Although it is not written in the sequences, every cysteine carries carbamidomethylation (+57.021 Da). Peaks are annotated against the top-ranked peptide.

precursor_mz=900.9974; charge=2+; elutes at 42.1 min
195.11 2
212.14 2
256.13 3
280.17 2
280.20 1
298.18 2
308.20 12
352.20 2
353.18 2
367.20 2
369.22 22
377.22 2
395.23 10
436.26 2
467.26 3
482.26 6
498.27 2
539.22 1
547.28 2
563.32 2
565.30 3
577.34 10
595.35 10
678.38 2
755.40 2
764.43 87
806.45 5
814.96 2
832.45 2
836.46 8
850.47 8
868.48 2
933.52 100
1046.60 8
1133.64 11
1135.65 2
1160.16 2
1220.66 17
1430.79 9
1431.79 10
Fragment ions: 369.22 y3 +PPR; 498.27 y4 +E; 836.46 y7 +PLQ; 933.52 y8 +P; 467.26 y8 2+; 1046.60 y9 +I; 1133.64 y10 +S; 1220.66 y11 +S; 1430.79 y13 +PI; 764.43 y14 2+ +P; 814.96 y15 2+ +T; 755.40 b8; 868.48 b9 +I; 352.20 y3-NH3; 806.45 y15-NH3 2+; 256.13 b3-H2O; 353.18 b4-H2O; 563.32 b6-H2O; 850.47 b9-H2O; 195.11 internal PP; 280.17 internal PIS-H2O; 298.18 internal PIS; 308.20 internal PPI; 395.23 internal PPIS; 436.26 internal PPLQ; 482.26 internal PPISS; 565.30 internal PPLQE; 595.35 internal PPISSI; 1431.79 y13 isotope
Top candidate: ATTPPISSIPPLQEPPR
Confidence in the match: 99%
Modifications: none
Monoisotopic mass: 1799.9781 Da
Explained intensity: 93%
Cleavages seen: 10 of 16
Source protein: ETS domain-containing protein Elk-4 (ELK4, P28324)
Residues: 250-266
Organism: Homo sapiens
Precursor neutral mass: 1799.980 Da
Residues the ladder does not order: A1-T2, P5-I6, P11-Q13, P15-R17

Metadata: organism=Homo sapiens. Fragment ions were generated by HCD.